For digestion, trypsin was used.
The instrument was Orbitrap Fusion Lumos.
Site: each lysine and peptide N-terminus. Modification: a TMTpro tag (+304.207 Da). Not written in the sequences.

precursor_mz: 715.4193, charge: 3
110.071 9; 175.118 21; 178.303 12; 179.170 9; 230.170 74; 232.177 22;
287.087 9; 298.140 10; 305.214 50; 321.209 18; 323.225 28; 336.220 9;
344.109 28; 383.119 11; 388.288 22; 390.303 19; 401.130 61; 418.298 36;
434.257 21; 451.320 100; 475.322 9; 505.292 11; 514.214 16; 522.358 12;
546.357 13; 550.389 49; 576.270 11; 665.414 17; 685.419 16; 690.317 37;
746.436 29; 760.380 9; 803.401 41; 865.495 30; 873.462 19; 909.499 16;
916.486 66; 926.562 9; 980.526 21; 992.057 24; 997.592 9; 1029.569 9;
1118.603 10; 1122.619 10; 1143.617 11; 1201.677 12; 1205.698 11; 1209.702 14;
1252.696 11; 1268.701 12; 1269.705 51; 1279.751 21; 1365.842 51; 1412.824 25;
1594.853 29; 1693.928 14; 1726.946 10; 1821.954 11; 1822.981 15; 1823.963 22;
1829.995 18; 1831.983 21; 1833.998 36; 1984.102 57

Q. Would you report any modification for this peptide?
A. Nope.

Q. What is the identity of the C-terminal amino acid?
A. K, lysine.

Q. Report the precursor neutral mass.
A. Neutral mass = 3 × (m/z − 1.00728) = 2143.236 Da.

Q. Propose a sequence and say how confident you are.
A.
#1 LGAGEKDAEDVK - firm

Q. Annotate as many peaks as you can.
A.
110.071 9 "n/a"; 175.118 21 "n/a"; 178.303 12 "n/a"; 179.170 9 "n/a"; 230.170 74 "n/a"; 232.177 22 "n/a";
287.087 9 "n/a"; 298.140 10 "n/a"; 305.214 50 "tag ion"; 321.209 18 "n/a"; 323.225 28 "n/a"; 336.220 9 "n/a";
344.109 28 "n/a"; 383.119 11 "n/a"; 388.288 22 "n/a"; 390.303 19 "a1+"; 401.130 61 "n/a"; 418.298 36 "b1+";
434.257 21 "n/a"; 451.320 100 "y1+"; 475.322 9 "b2+"; 505.292 11 "n/a"; 514.214 16 "n/a"; 522.358 12 "n/a";
546.357 13 "b3+"; 550.389 49 "y2+"; 576.270 11 "n/a"; 665.414 17 "y3+"; 685.419 16 "n/a"; 690.317 37 "n/a";
746.436 29 "n/a"; 760.380 9 "n/a"; 803.401 41 "n/a"; 865.495 30 "y5+"; 873.462 19 "n/a"; 909.499 16 "n/a";
916.486 66 "n/a"; 926.562 9 "n/a"; 980.526 21 "y6+"; 992.057 24 "n/a"; 997.592 9 "n/a"; 1029.569 9 "n/a";
1118.603 10 "n/a"; 1122.619 10 "n/a"; 1143.617 11 "n/a"; 1201.677 12 "n/a"; 1205.698 11 "n/a"; 1209.702 14 "n/a";
1252.696 11 "n/a"; 1268.701 12 "n/a"; 1269.705 51 "n/a"; 1279.751 21 "b7+"; 1365.842 51 "n/a"; 1412.824 25 "y7+";
1594.853 29 "b10+"; 1693.928 14 "b11+"; 1726.946 10 "y11+"; 1821.954 11 "n/a"; 1822.981 15 "n/a"; 1823.963 22 "n/a";
1829.995 18 "n/a"; 1831.983 21 "n/a"; 1833.998 36 "n/a"; 1984.102 57 "n/a"

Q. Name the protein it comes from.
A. Serine/threonine-protein kinase N2 (Pkn2, Q8BWW9), residues 899 to 910.